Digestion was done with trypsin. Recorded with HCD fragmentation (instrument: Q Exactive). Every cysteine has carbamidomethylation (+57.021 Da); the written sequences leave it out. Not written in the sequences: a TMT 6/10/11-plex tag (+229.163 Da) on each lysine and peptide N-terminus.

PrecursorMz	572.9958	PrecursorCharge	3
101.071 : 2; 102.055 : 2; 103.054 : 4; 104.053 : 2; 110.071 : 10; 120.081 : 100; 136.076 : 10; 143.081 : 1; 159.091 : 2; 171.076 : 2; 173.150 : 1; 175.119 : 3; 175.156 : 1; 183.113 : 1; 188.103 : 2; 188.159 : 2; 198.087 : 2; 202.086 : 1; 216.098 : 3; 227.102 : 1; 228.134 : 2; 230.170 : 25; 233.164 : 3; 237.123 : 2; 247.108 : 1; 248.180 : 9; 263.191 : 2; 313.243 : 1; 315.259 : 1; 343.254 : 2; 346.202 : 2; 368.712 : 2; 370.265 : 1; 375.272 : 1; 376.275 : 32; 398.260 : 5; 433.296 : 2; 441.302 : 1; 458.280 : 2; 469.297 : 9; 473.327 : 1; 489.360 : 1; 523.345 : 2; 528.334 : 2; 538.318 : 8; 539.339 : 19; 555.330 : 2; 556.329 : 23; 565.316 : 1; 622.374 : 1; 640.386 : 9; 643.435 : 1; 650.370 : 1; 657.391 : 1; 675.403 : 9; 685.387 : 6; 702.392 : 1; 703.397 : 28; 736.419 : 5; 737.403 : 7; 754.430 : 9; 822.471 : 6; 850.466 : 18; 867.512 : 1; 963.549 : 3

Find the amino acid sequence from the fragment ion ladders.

For precursor m/z 572.9958 and charge 3+: neutral mass 1715.966 Da.

Stepping through the y ions from the C-terminus, beginning from water plus a proton (19.018):
y1 376.275: +357.257 = K(+229.16)
y2 539.339: +163.064 = Y
y3 640.386: +101.047 = T
y4 754.430: +114.044 = N
y5 867.512: +113.082 = L/I
Between the last y ion and the whole peptide (MH+): 849.46 = residues not identified by this step

Stepping through the b ions from the N-terminus, beginning from a proton (1.007):
b2 398.260: +397.253 = maybe A + P, after taking off the terminal +229.16; order not shown
b3 469.297: +71.037 = A
b4 556.329: +87.032 = S
b5 703.397: +147.068 = F
b6 850.466: +147.069 = F
b7 963.549: +113.083 = L/I

Together the steps give (397.253 Da)ASFFLNTYK, with each open stretch written as its mass. Leu and Ile weigh the same, so both are written L.

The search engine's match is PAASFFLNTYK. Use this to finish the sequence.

397.253: [+229.1629]-PA, 397.253 by calculation
Whole peptide: calculated 1715.965 Da, measured 1715.966.

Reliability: 99%
Peak assignments: 376.275 y1; 539.339 y2; 640.386 y3; 754.430 y4; 867.512 y5; 398.260 b2; 469.297 b3; 556.329 b4; 703.397 b5; 850.466 b6; 963.549 b7; 622.374 y3-H2O; 736.419 y4-H2O; 737.403 y4-NH3; 368.712 y4-H2O(2+); 538.318 b4-H2O; 685.387 b5-H2O; 370.265 a2; 441.302 a3; 528.334 a4; 675.403 a5; 822.471 a6; 143.081 int AA; 188.103 int NT-CO; 198.087 int NT-H2O; 216.098 int NT; 228.134 int LN; 120.081 immonium F; 136.076 immonium Y; 230.170 cleaved tag